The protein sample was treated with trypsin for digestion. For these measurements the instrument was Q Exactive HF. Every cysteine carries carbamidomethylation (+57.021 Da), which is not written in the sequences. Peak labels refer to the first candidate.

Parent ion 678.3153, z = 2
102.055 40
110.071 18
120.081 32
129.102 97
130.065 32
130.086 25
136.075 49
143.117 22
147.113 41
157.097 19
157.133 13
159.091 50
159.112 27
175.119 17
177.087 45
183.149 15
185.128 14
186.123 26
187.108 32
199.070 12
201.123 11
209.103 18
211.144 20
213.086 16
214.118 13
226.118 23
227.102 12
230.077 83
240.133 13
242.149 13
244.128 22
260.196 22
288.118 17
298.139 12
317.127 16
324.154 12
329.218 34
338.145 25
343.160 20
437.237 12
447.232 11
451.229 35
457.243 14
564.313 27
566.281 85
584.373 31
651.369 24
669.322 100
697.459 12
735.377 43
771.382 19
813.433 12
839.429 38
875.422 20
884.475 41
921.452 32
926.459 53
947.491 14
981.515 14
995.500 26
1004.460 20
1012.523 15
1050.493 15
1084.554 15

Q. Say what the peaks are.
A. y2 177.087; b2 209.103; b3 338.145; b4 451.229; b5 564.313; b7 735.377; b8 921.452; b9 1050.493; y3-H2O 288.118; immonium E 102.055; immonium H 110.071; immonium W 159.091

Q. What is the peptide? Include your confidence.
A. AHELLGNWEESA [high]